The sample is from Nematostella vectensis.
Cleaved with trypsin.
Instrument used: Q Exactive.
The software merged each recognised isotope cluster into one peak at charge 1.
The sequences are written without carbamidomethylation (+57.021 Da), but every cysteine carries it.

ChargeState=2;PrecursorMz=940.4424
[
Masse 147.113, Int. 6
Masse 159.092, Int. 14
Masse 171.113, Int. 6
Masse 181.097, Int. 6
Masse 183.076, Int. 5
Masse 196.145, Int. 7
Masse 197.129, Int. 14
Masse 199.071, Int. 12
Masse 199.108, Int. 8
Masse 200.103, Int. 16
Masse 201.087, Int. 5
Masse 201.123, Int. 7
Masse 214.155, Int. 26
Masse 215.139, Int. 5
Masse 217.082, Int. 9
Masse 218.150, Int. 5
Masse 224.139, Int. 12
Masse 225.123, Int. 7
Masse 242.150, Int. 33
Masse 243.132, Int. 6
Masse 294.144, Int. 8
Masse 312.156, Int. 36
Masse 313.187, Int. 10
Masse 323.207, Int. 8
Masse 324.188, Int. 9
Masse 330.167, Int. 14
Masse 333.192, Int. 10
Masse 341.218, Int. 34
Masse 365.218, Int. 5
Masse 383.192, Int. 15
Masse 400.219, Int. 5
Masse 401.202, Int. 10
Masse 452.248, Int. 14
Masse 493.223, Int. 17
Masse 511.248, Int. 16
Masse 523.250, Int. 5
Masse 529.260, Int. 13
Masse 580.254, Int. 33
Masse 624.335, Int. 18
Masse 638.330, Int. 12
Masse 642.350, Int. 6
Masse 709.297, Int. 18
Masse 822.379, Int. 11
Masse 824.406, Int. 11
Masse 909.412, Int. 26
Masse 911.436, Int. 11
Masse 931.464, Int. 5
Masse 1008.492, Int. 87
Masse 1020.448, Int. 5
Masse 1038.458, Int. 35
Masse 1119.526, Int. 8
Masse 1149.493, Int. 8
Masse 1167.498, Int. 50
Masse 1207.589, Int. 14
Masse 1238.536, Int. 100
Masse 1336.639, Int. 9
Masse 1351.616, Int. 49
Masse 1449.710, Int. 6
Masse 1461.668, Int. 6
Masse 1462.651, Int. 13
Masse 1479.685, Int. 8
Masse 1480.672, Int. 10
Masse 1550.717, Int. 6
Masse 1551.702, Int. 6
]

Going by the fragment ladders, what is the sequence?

The uncharged mass of the precursor at m/z 940.4424 (2+) is 1878.870 Da.

y series read C-terminus first; origin at water plus a proton (19.018):
y1 147.113: +128.095 = K
y2 333.192: +186.079 = W
y3 493.223: +160.031 = C(+57.02)
y4 580.254: +87.031 = S
y5 709.297: +129.043 = E
y6 822.379: +113.082 = L/I
y7 909.412: +87.033 = S
y8 1038.458: +129.046 = E
y9 1167.498: +129.040 = E
y10 1238.536: +71.038 = A
y11 1351.616: +113.080 = L/I
y12 1479.685: +128.069 = Q
y13 1550.717: +71.032 = A
Gap from the last y ion to MH+: 329.16 = a gap of unknown composition

b fragments, read from the N-terminus, starting with one proton (1.007):
b2 217.082: +216.075 = possibly D + T, or E + S
b3 330.167: +113.085 = L/I
b4 401.202: +71.035 = A
b5 529.260: +128.058 = Q
b6 642.350: +113.090 = L/I

Combined: [gap 216.075]LAQLAEESLESCWK. These steps give only the mass of each gap. Any L could be I.

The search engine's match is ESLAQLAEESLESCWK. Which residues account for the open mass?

216.075 = ES (calculated 216.075)
Total: 1878.867 Da calculated, 1878.870 Da from the precursor.

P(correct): 0.99
Peaks accounted for: {"1238.536": "y10", "1167.498": "y9", "1351.616": "y11", "312.156": "b3-H2O", "1038.458": "y8", "242.150": "QL internal", "580.254": "y4", "909.412": "y7", "214.155": "QL-CO internal", "709.297": "y5", "624.335": "b6-H2O", "493.223": "y3", "200.103": "AQ internal", "511.248": "b5-H2O", "383.192": "b4-H2O", "330.167": "b3", "159.092": "W immonium", "529.260": "b5", "1462.651": "y12-NH3", "199.071": "b2-H2O", "822.379": "y6", "313.187": "LAQ internal", "401.202": "b4", "333.192": "y2", "217.082": "b2", "1479.685": "y12", "1149.493": "y9-H2O", "201.123": "SL internal", "225.123": "LE-H2O internal", "147.113": "y1", "642.350": "b6", "1550.717": "y13", "1461.668": "y12-H2O", "243.132": "LE internal", "215.139": "LE-CO internal", "1020.448": "y8-H2O", "201.087": "AE internal", "400.219": "SLAQ internal", "183.076": "AE-H2O internal"}